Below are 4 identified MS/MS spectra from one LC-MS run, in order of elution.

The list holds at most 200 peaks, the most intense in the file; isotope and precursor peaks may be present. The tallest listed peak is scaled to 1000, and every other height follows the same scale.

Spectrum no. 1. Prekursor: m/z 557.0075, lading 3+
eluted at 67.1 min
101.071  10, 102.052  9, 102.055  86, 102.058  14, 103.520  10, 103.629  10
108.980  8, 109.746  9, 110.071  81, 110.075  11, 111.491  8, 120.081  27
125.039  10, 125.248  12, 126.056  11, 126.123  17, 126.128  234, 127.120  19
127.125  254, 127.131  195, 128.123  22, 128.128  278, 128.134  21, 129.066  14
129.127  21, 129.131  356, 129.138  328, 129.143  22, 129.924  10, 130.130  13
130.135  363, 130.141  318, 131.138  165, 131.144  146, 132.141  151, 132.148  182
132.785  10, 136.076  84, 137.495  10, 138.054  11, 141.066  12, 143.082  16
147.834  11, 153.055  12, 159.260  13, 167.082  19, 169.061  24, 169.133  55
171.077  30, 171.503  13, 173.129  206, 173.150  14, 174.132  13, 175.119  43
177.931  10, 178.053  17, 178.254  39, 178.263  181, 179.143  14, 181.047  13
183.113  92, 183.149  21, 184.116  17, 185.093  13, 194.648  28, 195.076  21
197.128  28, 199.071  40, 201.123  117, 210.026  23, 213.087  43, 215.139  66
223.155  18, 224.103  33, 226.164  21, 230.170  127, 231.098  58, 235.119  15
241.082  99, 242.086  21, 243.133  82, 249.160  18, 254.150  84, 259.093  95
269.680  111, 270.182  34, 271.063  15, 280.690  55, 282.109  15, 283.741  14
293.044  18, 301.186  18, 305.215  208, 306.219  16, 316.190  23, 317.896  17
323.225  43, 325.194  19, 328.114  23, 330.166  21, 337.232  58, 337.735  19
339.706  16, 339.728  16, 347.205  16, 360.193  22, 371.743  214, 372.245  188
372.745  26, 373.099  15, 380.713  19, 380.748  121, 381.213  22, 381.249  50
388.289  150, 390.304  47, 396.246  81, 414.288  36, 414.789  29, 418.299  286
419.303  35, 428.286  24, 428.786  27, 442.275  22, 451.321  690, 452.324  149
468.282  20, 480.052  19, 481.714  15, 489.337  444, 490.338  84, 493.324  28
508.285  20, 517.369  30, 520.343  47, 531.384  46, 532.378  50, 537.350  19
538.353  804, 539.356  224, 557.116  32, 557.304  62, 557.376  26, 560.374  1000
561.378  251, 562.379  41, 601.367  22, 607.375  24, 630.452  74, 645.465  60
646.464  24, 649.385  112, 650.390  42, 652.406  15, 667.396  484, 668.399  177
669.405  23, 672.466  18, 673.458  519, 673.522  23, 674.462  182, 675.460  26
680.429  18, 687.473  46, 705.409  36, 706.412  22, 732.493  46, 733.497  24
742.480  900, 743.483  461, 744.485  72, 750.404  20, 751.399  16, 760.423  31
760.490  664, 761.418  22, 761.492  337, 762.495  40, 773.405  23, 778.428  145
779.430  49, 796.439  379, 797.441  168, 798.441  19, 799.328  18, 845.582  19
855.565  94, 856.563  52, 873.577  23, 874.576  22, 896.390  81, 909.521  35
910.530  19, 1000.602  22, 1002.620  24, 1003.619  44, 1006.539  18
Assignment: (+304.21)-LAALSIEESK(+304.21) (very strong)
Annotated peaks: 451.321 (y1+), 226.164 (y1++), 538.353 (y2+), 269.680 (y2++), 667.396 (y3+), 796.439 (y4+), 909.521 (y5+), 418.299 (b1+), 489.337 (b2+), 560.374 (b3+), 673.458 (b4+), 760.490 (b5+), 873.577 (b6+), 1002.620 (b7+), 520.343 (y2-H2O+), 649.385 (y3-H2O+), 325.194 (y3-H2O++), 778.428 (y4-H2O+), 742.480 (b5-H2O+), 855.565 (b6-H2O+), 390.304 (a1+), 532.378 (a3+), 645.465 (a4+), 732.493 (a5+), 845.582 (a6+), 143.082 (internal AA), 173.129 (internal LS-CO), 183.113 (internal LS-H2O), 201.123 (internal LS), 215.139 (internal IE-CO), 231.098 (internal EE-CO), 241.082 (internal EE-H2O), 243.133 (internal IE), 259.093 (internal EE), 330.166 (internal SIE), 102.055 (imm. E), 305.215 (intact tag), 126.123 (tag reporter), 126.128 (tag reporter), 127.120 (tag reporter), 127.125 (tag reporter), 127.131 (tag reporter), 128.123 (tag reporter), 128.128 (tag reporter), 128.134 (tag reporter), 129.127 (tag reporter), 129.131 (tag reporter), 129.138 (tag reporter), 129.143 (tag reporter), 130.130 (tag reporter), 130.135 (tag reporter), 130.141 (tag reporter), 131.138 (tag reporter), 131.144 (tag reporter), 132.141 (tag reporter), 132.148 (tag reporter), 174.132 (internal LS-CO 13C), 184.116 (internal LS-H2O 13C), 242.086 (internal EE-H2O 13C), 270.182 (y2++ 13C), 306.219 (intact tag 13C), 419.303 (b1+ 13C), 452.324 (y1+ 13C), 490.338 (b2+ 13C), 539.356 (y2+ 13C), 561.378 (b3+ 13C), 562.379 (b3+ 13C2), 646.464 (a4+ 13C), 650.390 (y3-H2O+ 13C), 668.399 (y3+ 13C), 669.405 (y3+ 13C2), 674.462 (b4+ 13C), 675.460 (b4+ 13C2), 733.497 (a5+ 13C), 743.483 (b5-H2O+ 13C), 744.485 (b5-H2O+ 13C2), 761.492 (b5+ 13C), 762.495 (b5+ 13C2), 779.430 (y4-H2O+ 13C), 797.441 (y4+ 13C), 798.441 (y4+ 13C2), 856.563 (b6-H2O+ 13C), 874.576 (b6+ 13C), 910.530 (y5+ 13C)

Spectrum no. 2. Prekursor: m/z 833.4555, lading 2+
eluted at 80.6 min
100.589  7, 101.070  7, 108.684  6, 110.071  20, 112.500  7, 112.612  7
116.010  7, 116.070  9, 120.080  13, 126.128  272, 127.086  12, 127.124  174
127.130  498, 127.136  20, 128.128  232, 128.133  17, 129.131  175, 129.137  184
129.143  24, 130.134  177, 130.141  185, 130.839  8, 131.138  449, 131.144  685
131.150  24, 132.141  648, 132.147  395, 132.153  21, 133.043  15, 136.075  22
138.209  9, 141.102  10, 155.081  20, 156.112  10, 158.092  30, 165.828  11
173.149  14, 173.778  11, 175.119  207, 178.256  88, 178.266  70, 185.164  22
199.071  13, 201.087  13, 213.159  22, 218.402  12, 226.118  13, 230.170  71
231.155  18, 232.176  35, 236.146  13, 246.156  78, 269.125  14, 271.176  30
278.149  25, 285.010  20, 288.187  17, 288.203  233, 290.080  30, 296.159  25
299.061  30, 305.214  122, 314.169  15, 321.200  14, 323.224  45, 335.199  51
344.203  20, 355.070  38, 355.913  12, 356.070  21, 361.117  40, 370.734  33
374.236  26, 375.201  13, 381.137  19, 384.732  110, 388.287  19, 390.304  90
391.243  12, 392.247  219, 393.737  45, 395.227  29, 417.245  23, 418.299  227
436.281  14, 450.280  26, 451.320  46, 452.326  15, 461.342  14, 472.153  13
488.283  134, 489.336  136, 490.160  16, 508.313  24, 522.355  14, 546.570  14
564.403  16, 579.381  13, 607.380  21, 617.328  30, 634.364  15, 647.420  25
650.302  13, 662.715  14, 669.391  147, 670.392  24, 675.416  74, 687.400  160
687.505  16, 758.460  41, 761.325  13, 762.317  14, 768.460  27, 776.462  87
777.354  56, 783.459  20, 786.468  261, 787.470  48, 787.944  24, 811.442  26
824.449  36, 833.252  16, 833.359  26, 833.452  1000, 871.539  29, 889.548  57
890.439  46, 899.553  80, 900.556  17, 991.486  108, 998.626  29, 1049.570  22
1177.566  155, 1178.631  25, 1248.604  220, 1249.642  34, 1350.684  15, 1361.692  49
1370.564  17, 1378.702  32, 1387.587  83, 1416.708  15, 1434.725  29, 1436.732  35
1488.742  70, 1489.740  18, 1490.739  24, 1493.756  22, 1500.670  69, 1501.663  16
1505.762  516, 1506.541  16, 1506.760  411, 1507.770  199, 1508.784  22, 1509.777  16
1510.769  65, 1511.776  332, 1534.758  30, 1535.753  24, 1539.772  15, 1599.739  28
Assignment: (+304.21)-LAWTIC(+57.02)EAELR (very strong)
Annotated peaks: 175.119 (y1+), 288.203 (y2+), 417.245 (y3+), 488.283 (y4+), 617.328 (y5+), 777.354 (y6+), 890.439 (y7+), 991.486 (y8+), 1177.566 (y9+), 1248.604 (y10+), 418.299 (b1+), 489.336 (b2+), 675.416 (b3+), 776.462 (b4+), 889.548 (b5+), 1049.570 (b6+), 1178.631 (b7+), 1378.702 (b9+), 158.092 (y1-NH3+), 271.176 (y2-NH3+), 758.460 (b4-H2O+), 871.539 (b5-H2O+), 390.304 (a1+), 461.342 (a2+), 647.420 (a3+), 824.449 (p-H2O++), 833.452 (p++), 296.159 (internal AEL-H2O), 314.169 (internal AEL), 361.117 (internal C(+57.02)EA), 490.160 (internal C(+57.02)EAE), 133.043 (imm. C(cam)), 305.214 (intact tag), 126.128 (tag reporter), 127.124 (tag reporter), 127.130 (tag reporter), 127.136 (tag reporter), 128.128 (tag reporter), 128.133 (tag reporter), 129.131 (tag reporter), 129.137 (tag reporter), 129.143 (tag reporter), 130.134 (tag reporter), 130.141 (tag reporter), 131.138 (tag reporter), 131.144 (tag reporter), 131.150 (tag reporter), 132.141 (tag reporter), 132.147 (tag reporter), 132.153 (tag reporter)

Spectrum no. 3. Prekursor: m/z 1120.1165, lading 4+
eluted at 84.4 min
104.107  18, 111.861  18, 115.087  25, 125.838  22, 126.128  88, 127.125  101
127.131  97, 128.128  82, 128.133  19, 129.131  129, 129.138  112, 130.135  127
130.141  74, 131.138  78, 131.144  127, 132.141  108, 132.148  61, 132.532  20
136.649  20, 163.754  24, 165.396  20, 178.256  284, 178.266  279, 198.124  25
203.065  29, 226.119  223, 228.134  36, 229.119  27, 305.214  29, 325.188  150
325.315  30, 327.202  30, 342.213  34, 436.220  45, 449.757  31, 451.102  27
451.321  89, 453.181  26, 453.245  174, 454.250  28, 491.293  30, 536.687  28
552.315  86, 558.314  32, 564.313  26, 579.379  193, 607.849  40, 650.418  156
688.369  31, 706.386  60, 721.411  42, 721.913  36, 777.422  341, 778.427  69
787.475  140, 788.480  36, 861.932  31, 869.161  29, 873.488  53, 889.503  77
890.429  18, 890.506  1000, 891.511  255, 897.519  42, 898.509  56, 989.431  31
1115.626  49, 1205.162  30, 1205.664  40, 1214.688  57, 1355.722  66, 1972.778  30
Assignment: (+304.21)-WNTALPQVQVVEVGQDGGTYDK(+304.21)DNLLIQHAGAK(+304.21) (strong)
Annotated peaks: 451.321 (y1+), 579.379 (y3+), 650.418 (y4+), 787.475 (y5+), 491.293 (b1+), 706.386 (b3+), 777.422 (b4+), 890.506 (b5+), 1115.626 (b7+), 1214.688 (b8+), 898.509 (y6-NH3+), 449.757 (y6-NH3++), 688.369 (b3-H2O+), 873.488 (b5-NH3+), 198.124 (internal PQ-CO), 226.119 (internal PQ), 228.134 (internal QV), 229.119 (internal VE), 325.188 (internal PQV), 327.202 (internal VQV), 453.245 (internal PQVQ), 552.315 (internal PQVQV), 305.214 (intact tag), 126.128 (tag reporter), 127.125 (tag reporter), 127.131 (tag reporter), 128.128 (tag reporter), 128.133 (tag reporter), 129.131 (tag reporter), 129.138 (tag reporter), 130.135 (tag reporter), 130.141 (tag reporter), 131.138 (tag reporter), 131.144 (tag reporter), 132.141 (tag reporter), 132.148 (tag reporter), 454.250 (internal PQVQ 13C), 778.427 (b4+ 13C), 788.480 (y5+ 13C), 891.511 (b5+ 13C)

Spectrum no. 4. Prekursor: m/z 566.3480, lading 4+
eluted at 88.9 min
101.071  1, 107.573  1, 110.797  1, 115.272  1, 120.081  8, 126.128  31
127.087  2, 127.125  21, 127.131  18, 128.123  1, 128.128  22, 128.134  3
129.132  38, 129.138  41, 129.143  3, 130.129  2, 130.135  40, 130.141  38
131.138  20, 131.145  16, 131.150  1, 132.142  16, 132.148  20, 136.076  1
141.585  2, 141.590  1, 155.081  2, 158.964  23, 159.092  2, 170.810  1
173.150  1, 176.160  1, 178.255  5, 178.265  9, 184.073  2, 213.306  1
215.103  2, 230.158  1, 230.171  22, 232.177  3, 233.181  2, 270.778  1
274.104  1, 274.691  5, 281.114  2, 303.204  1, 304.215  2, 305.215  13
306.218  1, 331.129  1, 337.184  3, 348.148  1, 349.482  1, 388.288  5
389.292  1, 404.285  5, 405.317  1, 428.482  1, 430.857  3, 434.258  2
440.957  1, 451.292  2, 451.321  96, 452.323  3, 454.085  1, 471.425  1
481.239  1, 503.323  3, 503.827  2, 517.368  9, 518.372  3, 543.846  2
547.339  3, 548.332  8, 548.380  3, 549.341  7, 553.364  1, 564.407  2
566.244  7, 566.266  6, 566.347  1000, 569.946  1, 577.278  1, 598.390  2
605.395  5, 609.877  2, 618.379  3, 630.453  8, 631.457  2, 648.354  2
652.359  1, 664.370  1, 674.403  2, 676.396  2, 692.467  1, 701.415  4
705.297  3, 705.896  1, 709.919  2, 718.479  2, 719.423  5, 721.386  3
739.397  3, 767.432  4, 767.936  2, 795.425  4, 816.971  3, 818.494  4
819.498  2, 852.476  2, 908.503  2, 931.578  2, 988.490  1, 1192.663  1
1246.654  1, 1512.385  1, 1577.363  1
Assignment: (+304.21)-VIIVDAENVLVADK(+304.21)R (strong)
Annotated peaks: 304.215 (y2++), 503.323 (y6++), 609.877 (y8++), 674.403 (y9++), 709.919 (y10++), 767.432 (y11++), 816.971 (y12++), 404.285 (b1+), 517.368 (b2+), 630.453 (b3+), 543.846 (y7-H2O++), 701.415 (y10-NH3++), 566.347 (p++++), 305.215 (intact tag), 126.128 (tag reporter), 127.125 (tag reporter), 127.131 (tag reporter), 128.123 (tag reporter), 128.128 (tag reporter), 128.134 (tag reporter), 129.132 (tag reporter), 129.138 (tag reporter), 129.143 (tag reporter), 130.129 (tag reporter), 130.135 (tag reporter), 130.141 (tag reporter), 131.138 (tag reporter), 131.145 (tag reporter), 131.150 (tag reporter), 132.142 (tag reporter), 132.148 (tag reporter), 306.218 (intact tag 13C), 503.827 (y6++ 13C), 518.372 (b2+ 13C), 631.457 (b3+ 13C), 767.936 (y11++ 13C)

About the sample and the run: Organism: Mus musculus. Sample details: material: heart. Cleavage enzyme: trypsin. Instrument and fragmentation method: Orbitrap Fusion Lumos, HCD.